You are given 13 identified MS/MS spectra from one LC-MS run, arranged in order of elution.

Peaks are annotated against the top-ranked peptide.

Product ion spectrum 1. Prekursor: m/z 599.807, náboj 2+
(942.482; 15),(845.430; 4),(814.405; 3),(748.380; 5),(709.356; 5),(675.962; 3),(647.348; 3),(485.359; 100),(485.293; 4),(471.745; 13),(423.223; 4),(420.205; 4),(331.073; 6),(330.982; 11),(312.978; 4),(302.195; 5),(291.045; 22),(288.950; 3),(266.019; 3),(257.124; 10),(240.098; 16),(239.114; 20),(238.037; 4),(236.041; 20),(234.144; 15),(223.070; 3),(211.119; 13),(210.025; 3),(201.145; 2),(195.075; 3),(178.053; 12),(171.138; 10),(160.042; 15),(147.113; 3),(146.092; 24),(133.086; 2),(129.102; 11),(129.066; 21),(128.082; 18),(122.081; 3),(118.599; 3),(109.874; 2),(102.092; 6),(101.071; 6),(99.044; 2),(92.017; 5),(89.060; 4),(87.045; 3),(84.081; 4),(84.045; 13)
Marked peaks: 147.11 [y1 +K]; 234.14 [y2 +S]; 420.21 [y4 +GE]; 647.35 [y6 +VQ]; 748.38 [y7 +T]; 845.43 [y8 +P]; 423.22 [y8^2+]; 942.48 [y9 +P]; 471.75 [y9^2+]; 257.12 [b2 +QQ]; 129.10 [y1-H2O]; 239.11 [b2-H2O]; 240.10 [b2-NH3]; 101.07 [a1]; 84.05 [Imm-E-H2O]; 84.08 [Imm-K-NH3]
Assignment: QQPPTVQGESK
Certainty: 0.99
Modified residues: none; Bonds covered: 7 of 10; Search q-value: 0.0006; Residues whose order the peaks leave open: V6-Q7, G8-E9

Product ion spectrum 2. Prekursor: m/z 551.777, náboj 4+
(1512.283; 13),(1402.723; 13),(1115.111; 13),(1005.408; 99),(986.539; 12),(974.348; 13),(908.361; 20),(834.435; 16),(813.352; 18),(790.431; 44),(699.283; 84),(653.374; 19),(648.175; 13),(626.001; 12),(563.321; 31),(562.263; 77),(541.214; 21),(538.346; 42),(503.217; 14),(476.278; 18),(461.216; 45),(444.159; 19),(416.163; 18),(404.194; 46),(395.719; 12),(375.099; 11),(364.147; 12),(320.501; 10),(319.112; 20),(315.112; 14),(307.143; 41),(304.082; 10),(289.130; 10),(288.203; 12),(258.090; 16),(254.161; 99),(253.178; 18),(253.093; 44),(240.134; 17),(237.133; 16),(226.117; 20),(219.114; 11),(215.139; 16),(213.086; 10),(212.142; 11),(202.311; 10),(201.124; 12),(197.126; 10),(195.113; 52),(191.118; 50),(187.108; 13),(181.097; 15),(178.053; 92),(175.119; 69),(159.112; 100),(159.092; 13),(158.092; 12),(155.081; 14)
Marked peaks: 175.12 [y1 +R]; 288.20 [y2 +I]; 538.35 [y4 +IH]; 653.37 [y5 +D]; 790.43 [y6 +H]; 395.72 [y6^2+]; 187.11 [b2 +SV]; 158.09 [y1-NH3]; 159.11 [a2]; 364.15 [int. DFT]
Assignment: SVDVHDFTVMSPVHDIHIR
Certainty: 0.90
Modified residues: none; Bonds covered: 6 of 18; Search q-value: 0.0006; Residues whose order the peaks leave open: S1-V2, D3-V13, I16-H17

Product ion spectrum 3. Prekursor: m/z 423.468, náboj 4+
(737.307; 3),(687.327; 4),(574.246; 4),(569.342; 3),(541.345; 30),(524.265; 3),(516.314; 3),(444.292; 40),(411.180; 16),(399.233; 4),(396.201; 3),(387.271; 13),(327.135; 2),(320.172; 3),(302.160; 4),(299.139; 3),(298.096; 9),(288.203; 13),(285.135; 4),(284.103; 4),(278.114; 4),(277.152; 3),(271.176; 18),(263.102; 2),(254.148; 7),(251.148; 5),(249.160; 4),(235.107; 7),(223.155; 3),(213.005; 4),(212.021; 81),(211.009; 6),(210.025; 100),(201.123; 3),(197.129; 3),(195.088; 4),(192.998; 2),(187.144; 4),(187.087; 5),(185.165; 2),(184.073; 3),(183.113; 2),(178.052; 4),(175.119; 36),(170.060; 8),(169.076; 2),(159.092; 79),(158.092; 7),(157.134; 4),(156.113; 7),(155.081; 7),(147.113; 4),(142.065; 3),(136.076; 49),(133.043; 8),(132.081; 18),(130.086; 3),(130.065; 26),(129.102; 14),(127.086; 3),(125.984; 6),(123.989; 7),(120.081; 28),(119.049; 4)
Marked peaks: 175.12 [y1 +R]; 288.20 [y2 +I]; 387.27 [y3 +V]; 444.29 [y4 +G]; 541.35 [y5 +P]; 271.18 [y5^2+]; 411.18 [b3 +LC[Carbamidomethyl]H]; 524.27 [b4 +L]; 687.33 [b5 +Y]; 158.09 [y1-NH3]; 127.09 [int. PG-CO]; 155.08 [int. PG]; 223.16 [int. HL-CO]; 249.16 [int. LY-CO]; 251.15 [int. HL]; 254.15 [int. PGV]; 277.15 [int. LY]; 278.11 [int. YN]; 298.10 [int. C[Carbamidomethyl]H]; 299.14 [int. YY-CO]; 327.14 [int. YY]; 574.25 [int. C[Carbamidomethyl]HLY]; 133.04 [Imm-C(cam)]; 136.08 [Imm-Y]; 159.09 [Imm-W]
Assignment: LC[Carbamidomethyl]HLYYNWPGVIR
Certainty: 0.99
Modified residues: carbamidomethylation on C2; Bonds covered: 8 of 12; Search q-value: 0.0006; Residues whose order the peaks leave open: L1-H3, Y6-W8

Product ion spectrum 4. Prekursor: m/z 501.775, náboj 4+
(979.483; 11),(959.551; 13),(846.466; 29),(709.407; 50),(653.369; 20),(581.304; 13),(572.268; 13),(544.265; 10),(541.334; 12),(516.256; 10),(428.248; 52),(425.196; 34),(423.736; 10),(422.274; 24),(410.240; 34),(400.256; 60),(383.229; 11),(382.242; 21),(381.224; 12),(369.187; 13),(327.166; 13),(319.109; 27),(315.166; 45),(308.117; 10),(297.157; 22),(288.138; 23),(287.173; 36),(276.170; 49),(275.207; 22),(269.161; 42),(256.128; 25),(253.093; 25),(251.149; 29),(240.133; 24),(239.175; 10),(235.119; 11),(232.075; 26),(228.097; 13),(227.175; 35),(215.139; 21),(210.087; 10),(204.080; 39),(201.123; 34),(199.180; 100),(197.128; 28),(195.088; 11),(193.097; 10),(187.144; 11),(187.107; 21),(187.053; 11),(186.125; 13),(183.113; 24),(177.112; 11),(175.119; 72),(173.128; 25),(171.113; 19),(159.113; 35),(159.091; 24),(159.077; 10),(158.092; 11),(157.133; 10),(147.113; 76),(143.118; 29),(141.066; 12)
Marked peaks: 147.11 [y1 +K]; 275.21 [y2 +K]; 422.27 [y3 +F]; 709.41 [y6 +GMV]; 846.47 [y7 +H]; 423.74 [y7^2+]; 959.55 [y8 +L]; 227.18 [b2 +IL]; 428.25 [b5 +GSG]; 541.33 [b6 +I]; 410.24 [b5-H2O]; 199.18 [a2]; 400.26 [a5]; 288.14 [int. GMV]; 315.17 [int. LGSG]; 319.11 [int. C[Carbamidomethyl]AS]; 425.20 [int. HGMV]
Assignment: ILGSGIC[Carbamidomethyl]ASSVLHGMVFKK
Certainty: 0.99
Modified residues: carbamidomethylation on C7; Bonds covered: 9 of 18; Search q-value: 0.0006; Residues whose order the peaks leave open: G3-G5, C7-V11, G14-V16

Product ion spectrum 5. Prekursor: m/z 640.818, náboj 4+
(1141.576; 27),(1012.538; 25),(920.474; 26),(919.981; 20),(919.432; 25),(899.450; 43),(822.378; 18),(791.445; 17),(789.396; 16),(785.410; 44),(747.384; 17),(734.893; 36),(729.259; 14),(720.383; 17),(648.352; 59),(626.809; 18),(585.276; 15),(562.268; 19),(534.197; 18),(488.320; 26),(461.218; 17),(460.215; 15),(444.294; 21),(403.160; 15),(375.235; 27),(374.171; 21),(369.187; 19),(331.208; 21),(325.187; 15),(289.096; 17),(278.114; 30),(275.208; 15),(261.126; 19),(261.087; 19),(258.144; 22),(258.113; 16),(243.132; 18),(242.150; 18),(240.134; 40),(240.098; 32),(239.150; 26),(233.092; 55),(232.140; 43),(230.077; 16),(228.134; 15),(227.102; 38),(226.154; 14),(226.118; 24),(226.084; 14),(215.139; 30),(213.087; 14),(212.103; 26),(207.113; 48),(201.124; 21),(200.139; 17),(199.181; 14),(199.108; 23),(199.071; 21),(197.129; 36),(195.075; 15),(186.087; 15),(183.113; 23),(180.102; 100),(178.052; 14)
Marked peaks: 375.24 [y3 +SLR]; 488.32 [y4 +L]; 648.35 [y5 +C[Carbamidomethyl]]; 785.41 [y6 +H]; 899.45 [y7 +N]; 1012.54 [y8 +L]; 1141.58 [y9 +E]; 720.38 [y12^2+ +GLQ]; 261.13 [b2 +LM[Oxidation]]; 626.81 [y10-NH3^2+]; 747.38 [y13-NH3^2+]; 197.13 [b2-CH4SO]; 325.19 [b3-CH4SO]; 242.15 [int. AGL]; 289.10 [int. C[Carbamidomethyl]AG]; 374.17 [int. PEF]
Assignment: LM[Oxidation]QKPEFC[Carbamidomethyl]AGLQELNHC[Carbamidomethyl]LSLR
Certainty: 0.90
Modified residues: oxidation on M2, carbamidomethylation on C8 and carbamidomethylation on C17; Bonds covered: 9 of 20; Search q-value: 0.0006; Taxon: Xenopus laevis; Residues whose order the peaks leave open: L1-M2, Q3-A9, G10-Q12, S19-R21

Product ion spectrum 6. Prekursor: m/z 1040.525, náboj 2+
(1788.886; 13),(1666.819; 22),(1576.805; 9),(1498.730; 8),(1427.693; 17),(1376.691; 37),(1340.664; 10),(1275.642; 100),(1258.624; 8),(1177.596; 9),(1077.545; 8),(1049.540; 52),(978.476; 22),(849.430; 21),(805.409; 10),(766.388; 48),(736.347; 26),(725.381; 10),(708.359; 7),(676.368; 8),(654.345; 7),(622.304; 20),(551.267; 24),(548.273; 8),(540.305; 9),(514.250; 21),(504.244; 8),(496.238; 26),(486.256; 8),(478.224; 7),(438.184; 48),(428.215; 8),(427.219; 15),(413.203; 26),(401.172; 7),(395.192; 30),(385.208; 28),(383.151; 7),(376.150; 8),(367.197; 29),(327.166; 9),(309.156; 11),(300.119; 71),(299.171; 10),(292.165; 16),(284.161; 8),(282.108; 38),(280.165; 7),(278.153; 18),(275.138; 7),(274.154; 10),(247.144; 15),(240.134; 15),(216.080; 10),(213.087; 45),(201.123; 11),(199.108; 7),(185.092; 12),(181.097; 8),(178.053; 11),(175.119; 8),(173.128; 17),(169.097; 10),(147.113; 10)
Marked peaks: 147.11 [y1 +K]; 278.15 [y2 +M]; 438.18 [y3 +C[Carbamidomethyl]]; 551.27 [y4 +L]; 622.30 [y5 +A]; 736.35 [y6 +N]; 849.43 [y7 +L]; 978.48 [y8 +E]; 1077.55 [y9 +V]; 1275.64 [y11 +PT]; 1376.69 [y12 +T]; 1576.81 [y14 +SI]; 1788.89 [y16 +PD]; 292.17 [b2 +KY]; 504.24 [b4 +PD]; 805.41 [b7 +SIT]; 1258.62 [y11-NH3]; 274.15 [b2-H2O]; 275.14 [b2-NH3]; 282.11 [int. PDS-H2O]; 299.17 [int. LNA]; 300.12 [int. PDS]; 376.15 [int. YPD]; 413.20 [int. PDSI]; 427.22 [int. PTVE]; 428.22 [int. ELNA]; 514.25 [int. PDSIT]; 540.31 [int. PTVEL]; 654.35 [int. PTVELN]
Assignment: KYPDSITPTVELNALC[Carbamidomethyl]MK
Certainty: 0.99
Modified residues: carbamidomethylation on C16; Bonds covered: 13 of 17; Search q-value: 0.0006; Residues whose order the peaks leave open: K1-Y2, P3-D4, S5-I6, P8-T9

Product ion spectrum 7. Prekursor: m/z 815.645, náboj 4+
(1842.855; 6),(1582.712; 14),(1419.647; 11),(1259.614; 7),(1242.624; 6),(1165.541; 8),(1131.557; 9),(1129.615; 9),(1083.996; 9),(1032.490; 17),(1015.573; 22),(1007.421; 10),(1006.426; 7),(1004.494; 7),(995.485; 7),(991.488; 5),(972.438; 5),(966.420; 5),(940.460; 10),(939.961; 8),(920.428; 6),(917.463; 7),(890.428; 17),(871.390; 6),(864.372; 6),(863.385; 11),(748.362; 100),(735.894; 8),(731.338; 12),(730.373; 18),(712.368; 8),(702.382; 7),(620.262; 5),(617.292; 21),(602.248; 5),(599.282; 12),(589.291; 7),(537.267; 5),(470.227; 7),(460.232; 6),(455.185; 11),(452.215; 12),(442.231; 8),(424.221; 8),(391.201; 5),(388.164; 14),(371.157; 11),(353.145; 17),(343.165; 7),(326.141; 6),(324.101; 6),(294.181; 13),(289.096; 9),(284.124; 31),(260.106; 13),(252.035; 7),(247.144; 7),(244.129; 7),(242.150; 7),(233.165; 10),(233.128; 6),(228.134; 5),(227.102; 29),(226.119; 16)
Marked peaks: 294.18 [y2 +FK]; 537.27 [y4 +NE]; 748.36 [y6 +PN]; 863.39 [y7 +D]; 991.49 [y8 +K]; 589.29 [y9^2+ +W]; 890.43 [y14^2+]; 939.96 [y15^2+ +V]; 1084.00 [y17^2+ +C[Carbamidomethyl]Q]; 1165.54 [y18^2+ +Y]; 731.34 [y6-NH3]; 1419.65 [y11-H2O]; 995.49 [y16-NH3^2+]; 226.12 [int. GSV-H2O]; 244.13 [int. GSV]; 284.12 [int. PEG]; 371.16 [int. PEGS]; 388.16 [int. C[Carbamidomethyl]QV]; 391.20 [int. GSVF]; 424.22 [int. FIY]; 470.23 [int. PEGSV]; 617.29 [int. PEGSVF]; 940.46 [y15^2+ isotope]
Assignment: SLPEGSVFIYC[Carbamidomethyl]QVGERPYWKDPNNEFK
Certainty: 0.90
Modified residues: carbamidomethylation on C11; Bonds covered: 10 of 26; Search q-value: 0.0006; Taxon: Xenopus laevis; Residues whose order the peaks leave open: S1-I9, C11-Q12, G14-Y18, P22-N23, N24-E25, F26-K27

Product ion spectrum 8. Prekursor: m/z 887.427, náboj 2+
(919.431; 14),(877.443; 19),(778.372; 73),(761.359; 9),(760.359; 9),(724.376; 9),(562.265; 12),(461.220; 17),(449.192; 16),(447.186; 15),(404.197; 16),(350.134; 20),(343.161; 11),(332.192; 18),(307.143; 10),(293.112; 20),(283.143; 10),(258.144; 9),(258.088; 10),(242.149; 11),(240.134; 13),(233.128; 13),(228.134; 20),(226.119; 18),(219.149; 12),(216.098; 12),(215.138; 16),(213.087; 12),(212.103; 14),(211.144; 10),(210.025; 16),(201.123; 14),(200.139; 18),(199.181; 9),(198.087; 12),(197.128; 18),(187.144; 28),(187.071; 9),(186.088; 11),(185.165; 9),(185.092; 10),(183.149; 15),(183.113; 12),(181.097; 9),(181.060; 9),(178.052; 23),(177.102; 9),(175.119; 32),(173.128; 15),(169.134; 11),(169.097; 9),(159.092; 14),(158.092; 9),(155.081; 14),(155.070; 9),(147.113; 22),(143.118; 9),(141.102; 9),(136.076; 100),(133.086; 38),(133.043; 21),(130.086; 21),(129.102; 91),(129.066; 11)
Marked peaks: 147.11 [y1 +K]; 332.19 [y3 +GQ]; 778.37 [y7]; 877.44 [y8 +V]; 129.10 [y1-H2O]; 130.09 [y1-NH3]; 258.14 [y2-NH3]; 760.36 [y7-H2O]; 761.36 [y7-NH3]; 177.10 [a2]; 350.13 [int. YEG]; 447.19 [int. PGYE]; 136.08 [Imm-Y]
Assignment: GFYEGVMIVPGYEGQK
Certainty: 0.90
Modified residues: none; Bonds covered: 4 of 15; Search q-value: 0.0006; Taxon: Xenopus laevis; Residues whose order the peaks leave open: G1-I8, P10-E13, G14-Q15

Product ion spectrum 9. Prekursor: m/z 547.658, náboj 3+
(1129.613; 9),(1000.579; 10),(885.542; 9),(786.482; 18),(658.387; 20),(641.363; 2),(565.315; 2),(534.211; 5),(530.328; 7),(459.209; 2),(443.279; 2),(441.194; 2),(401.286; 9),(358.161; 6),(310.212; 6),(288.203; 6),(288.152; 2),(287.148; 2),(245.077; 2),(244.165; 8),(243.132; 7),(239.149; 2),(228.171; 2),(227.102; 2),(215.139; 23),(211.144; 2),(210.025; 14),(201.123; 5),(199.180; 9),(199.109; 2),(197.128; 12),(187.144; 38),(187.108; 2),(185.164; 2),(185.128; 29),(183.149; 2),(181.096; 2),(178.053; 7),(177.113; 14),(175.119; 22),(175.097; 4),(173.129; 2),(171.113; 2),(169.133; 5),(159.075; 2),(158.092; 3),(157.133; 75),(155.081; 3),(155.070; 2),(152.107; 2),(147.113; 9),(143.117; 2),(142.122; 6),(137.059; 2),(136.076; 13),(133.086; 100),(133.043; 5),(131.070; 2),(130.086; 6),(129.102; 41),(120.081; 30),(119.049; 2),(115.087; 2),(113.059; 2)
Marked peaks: 175.12 [y1 +R]; 288.20 [y2 +I]; 401.29 [y3 +L]; 530.33 [y4 +E]; 658.39 [y5 +Q]; 786.48 [y6 +K]; 885.54 [y7 +V]; 443.28 [y7^2+]; 1000.58 [y8 +D]; 1129.61 [y9 +E]; 565.32 [y9^2+]; 185.13 [b2 +AL]; 158.09 [y1-NH3]; 641.36 [y5-NH3]; 157.13 [a2]; 358.16 [int. IED]; 459.21 [int. TIED]
Assignment: ALLTIEDVKQELIR
Certainty: 0.99
Modified residues: none; Bonds covered: 10 of 13; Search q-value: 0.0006; Taxon: Xenopus laevis; Residues whose order the peaks leave open: A1-L2, L3-I5

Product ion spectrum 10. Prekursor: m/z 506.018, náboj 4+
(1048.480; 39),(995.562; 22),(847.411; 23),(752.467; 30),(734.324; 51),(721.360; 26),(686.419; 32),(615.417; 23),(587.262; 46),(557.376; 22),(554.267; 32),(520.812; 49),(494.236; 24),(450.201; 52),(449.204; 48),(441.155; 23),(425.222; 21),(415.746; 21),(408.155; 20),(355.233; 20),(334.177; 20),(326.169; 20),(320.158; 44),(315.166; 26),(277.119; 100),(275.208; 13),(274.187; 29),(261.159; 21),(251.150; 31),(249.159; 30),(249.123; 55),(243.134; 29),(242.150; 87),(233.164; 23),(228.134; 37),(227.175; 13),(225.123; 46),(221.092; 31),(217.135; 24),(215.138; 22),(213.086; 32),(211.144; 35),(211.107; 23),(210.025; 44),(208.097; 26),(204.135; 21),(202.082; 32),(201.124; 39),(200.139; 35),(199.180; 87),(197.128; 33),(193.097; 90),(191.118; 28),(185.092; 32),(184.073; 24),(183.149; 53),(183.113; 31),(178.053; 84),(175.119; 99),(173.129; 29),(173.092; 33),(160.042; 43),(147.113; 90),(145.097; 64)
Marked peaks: 147.11 [y1 +K]; 275.21 [y2 +K]; 615.42 [y5 +LNL]; 995.56 [y8 +NEH]; 173.09 [b2 +TA]; 320.16 [b3 +F]; 449.20 [b4 +E]; 145.10 [a2]
Assignment: TAFEMLGYLNEHLNLKK
Certainty: 0.99
Modified residues: none; Bonds covered: 7 of 16; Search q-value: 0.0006; Residues whose order the peaks leave open: T1-A2, M5-L9, N10-H12, L13-L15

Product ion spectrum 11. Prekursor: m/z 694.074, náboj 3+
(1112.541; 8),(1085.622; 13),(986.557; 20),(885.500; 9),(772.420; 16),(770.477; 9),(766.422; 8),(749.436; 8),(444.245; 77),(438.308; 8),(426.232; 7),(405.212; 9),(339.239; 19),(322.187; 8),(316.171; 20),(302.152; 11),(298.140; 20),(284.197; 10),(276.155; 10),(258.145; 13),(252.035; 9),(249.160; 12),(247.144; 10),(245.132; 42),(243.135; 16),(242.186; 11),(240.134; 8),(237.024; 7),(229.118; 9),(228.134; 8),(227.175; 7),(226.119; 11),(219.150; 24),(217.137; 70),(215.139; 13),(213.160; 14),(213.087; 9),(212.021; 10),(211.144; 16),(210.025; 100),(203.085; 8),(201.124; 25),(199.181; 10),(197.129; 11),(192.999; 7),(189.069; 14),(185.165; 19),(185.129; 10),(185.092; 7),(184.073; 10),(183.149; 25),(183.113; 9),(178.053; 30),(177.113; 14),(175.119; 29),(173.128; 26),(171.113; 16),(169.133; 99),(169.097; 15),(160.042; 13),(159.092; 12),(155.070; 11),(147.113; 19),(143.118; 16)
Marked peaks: 147.11 [y1 +K]; 276.16 [y2 +E]; 444.25 [y4 +PA]; 772.42 [y7 +TNL]; 885.50 [y8 +I]; 986.56 [y9 +T]; 1085.62 [y10 +V]; 245.13 [b2 +IM]; 316.17 [b3 +A]; 258.15 [y2-H2O]; 426.23 [y4-H2O]; 217.14 [a2]; 284.20 [int. AVL]; 298.14 [int. PAE]; 302.15 [int. MAV]; 339.24 [int. PLK]; 438.31 [int. PLKV]
Assignment: IMAVLEPLKVTITNLPAEK
Certainty: 0.99
Modified residues: none; Bonds covered: 9 of 18; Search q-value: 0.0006; Residues whose order the peaks leave open: I1-M2, V4-K9, T13-L15, P16-A17

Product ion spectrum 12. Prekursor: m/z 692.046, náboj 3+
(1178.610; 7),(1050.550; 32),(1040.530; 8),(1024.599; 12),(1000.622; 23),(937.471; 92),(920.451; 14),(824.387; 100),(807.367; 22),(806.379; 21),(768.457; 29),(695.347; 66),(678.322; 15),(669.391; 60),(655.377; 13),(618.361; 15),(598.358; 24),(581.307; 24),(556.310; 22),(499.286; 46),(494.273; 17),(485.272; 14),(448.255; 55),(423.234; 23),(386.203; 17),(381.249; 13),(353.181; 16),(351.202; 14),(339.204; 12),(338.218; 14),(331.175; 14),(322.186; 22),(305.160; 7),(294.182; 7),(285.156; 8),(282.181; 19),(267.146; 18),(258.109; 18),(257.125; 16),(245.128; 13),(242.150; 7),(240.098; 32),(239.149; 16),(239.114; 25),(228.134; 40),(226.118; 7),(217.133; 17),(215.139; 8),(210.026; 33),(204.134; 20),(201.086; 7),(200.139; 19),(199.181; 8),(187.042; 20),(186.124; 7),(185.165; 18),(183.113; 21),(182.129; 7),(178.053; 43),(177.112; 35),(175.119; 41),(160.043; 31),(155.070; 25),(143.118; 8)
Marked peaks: 175.12 [y1 +R]; 322.19 [y2 +F]; 423.23 [y3 +T]; 494.27 [y4 +A]; 581.31 [y5 +S]; 695.35 [y6 +N]; 824.39 [y7 +E]; 937.47 [y8 +I]; 1050.55 [y9 +L]; 1178.61 [y10 +Q]; 485.27 [b5]; 556.31 [b6 +A]; 669.39 [b7 +I]; 768.46 [b8 +V]; 305.16 [y2-NH3]; 678.32 [y6-NH3]; 806.38 [y7-H2O]; 807.37 [y7-NH3]; 920.45 [y8-NH3]; 282.18 [b3-NH3]; 338.22 [b4-H2O]; 339.20 [b4-NH3]; 143.12 [a2]; 186.12 [int. KG]; 200.14 [int. VQ-CO]; 201.09 [int. EA]; 228.13 [int. VQ]; 240.10 [int. GEA-H2O]; 242.15 [int. QL]; 257.13 [int. QQ]; 258.11 [int. GEA]; 386.20 [int. KGEA]
Assignment: GIKGEAIVQQLIENSATFR
Certainty: 0.99
Modified residues: none; Bonds covered: 14 of 18; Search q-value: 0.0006; Taxon: Xenopus laevis; Residues whose order the peaks leave open: G1-E5
Another precursor seems to contribute: KLPGDVTEAEVISLGLPFGK, charge 3, m/z 690.72; its peaks: 204.13 [y2]; 351.20 [y3]; 448.26 [y4]; 618.36 [y6]; 1040.53 [b10]

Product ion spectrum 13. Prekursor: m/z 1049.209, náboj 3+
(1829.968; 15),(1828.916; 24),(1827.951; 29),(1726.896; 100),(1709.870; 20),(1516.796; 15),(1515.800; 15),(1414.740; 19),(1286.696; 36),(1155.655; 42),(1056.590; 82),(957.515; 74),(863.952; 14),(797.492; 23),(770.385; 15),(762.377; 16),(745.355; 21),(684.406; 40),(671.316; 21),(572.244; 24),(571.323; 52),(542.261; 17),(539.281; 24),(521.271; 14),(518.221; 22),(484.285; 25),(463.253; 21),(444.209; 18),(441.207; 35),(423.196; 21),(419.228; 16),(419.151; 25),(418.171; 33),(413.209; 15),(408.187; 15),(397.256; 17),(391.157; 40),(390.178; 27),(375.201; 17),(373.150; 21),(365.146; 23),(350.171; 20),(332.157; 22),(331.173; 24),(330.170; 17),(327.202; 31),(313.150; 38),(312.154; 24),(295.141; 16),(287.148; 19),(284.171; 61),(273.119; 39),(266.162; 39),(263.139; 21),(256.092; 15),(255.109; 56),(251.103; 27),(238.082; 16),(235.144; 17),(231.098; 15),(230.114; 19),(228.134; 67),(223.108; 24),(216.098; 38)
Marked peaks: 284.17 [y2 +HK]; 397.26 [y3 +I]; 484.29 [y4 +S]; 571.32 [y5 +S]; 684.41 [y6 +L]; 797.49 [y7 +I]; 957.52 [y8 +C[Carbamidomethyl]]; 1056.59 [y9 +V]; 1155.66 [y10 +V]; 1286.70 [y11 +M]; 1515.80 [y13 +TQ]; 1726.90 [y15 +PN]; 863.95 [y15^2+]; 1827.95 [y16 +T]; 273.12 [b3 +ANS]; 762.38 [b7]; 266.16 [y2-H2O]; 1709.87 [y15-NH3]; 255.11 [b3-H2O]; 256.09 [b3-NH3]; 418.17 [b4-H2O]; 419.15 [b4-NH3]; 518.22 [b5-NH3]; 745.36 [b7-NH3]; 216.10 [int. NT]; 223.11 [int. SY-CO]; 228.13 [int. VQ]; 230.11 [int. TQ]; 231.10 [int. TE]; 235.14 [int. YV-CO]; 251.10 [int. SY]; 263.14 [int. YV]; 295.14 [int. TPN-H2O]; 313.15 [int. TPN]; 327.20 [int. VQV]; 332.16 [int. SYV-H2O]; 350.17 [int. SYV]; 365.15 [int. NSY]; 441.21 [int. PNTQ]; 444.21 [int. NTEV]; 671.32 [int. PNTQMV]; 1516.80 [y13 isotope]
Assignment: ANSYVQVLNTEVTPNTQMVVC[Carbamidomethyl]ILSSIHK
Certainty: 0.99
Modified residues: carbamidomethylation on C21; Bonds covered: 15 of 27; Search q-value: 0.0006; Taxon: Xenopus laevis; Residues whose order the peaks leave open: A1-S3, Y4-V7, L8-V12, P14-N15, T16-Q17, H27-K28

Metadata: Source organism: Xenopus laevis. Sample details: material: oocyte lysate, cross-linked, size-exclusion void-volume fractions; time: stage II oocyte. Peptides were produced with trypsin as the protease. For these measurements the instrument was Q Exactive.